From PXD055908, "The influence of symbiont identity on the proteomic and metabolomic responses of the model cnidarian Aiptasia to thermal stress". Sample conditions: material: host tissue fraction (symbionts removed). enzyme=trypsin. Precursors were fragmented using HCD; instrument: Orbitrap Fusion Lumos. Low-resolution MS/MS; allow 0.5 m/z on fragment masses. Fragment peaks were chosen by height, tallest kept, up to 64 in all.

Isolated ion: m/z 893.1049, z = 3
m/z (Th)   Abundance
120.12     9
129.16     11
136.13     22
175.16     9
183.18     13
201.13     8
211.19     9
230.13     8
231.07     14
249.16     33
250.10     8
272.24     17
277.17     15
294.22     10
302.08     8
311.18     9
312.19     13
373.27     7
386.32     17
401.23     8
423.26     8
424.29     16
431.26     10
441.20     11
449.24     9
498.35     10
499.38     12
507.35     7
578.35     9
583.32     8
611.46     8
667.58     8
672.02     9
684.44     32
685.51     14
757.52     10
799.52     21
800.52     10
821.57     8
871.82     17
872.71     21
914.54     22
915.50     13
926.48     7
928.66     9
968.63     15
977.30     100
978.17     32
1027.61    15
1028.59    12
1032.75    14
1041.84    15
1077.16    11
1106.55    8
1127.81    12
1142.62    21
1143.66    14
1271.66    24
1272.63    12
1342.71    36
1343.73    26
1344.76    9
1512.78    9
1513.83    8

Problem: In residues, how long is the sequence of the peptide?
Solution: It contains 24 residues.

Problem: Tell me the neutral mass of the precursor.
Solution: The expression (m/z − 1.00728) × 3 evaluates to 2676.293 Da.

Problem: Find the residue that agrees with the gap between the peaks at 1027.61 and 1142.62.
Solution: The separation is 115.01, consistent with aspartate (D) at residue mass 115.03.

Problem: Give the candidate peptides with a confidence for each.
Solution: LYM[Oxidation]TAEPLTEGIAEDIDDGKINPR, very strong

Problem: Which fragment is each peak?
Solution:
977.30	y18++
1342.71	y12
249.16	a2
684.44	y6
1343.73	y12 iso1
1271.66	y11
914.54	y8
136.13	immonium Y
1142.62	y10
799.52	y7
272.24	y2
386.32	y3
424.29	b3
277.17	b2
1027.61	y9
1041.84	y19++
685.51	y6 iso1
1143.66	y10 iso1
1032.75	y19-H2O++
915.50	y8 iso1
1272.63	y11 iso1
1028.59	y9 iso1
499.38	y4
1127.81	y21++
1077.16	y20++
800.52	y7 iso1
672.02	y12++
928.66	y17++
175.16	y1
1512.78	y14
578.35	b5-H2O
1513.83	y14 iso1
667.58	y6-NH3
583.32	b10++
821.57	y15++
507.35	b4-H2O

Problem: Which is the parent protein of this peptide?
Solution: Tr-type G domain-containing protein (A0A913XE96), residues 585 to 608.

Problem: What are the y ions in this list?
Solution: y1, y2, y3, y4, y6, y7, y8, y9, y10, y11, y12, y14, y15, y17, y18, y19, y20 and y21.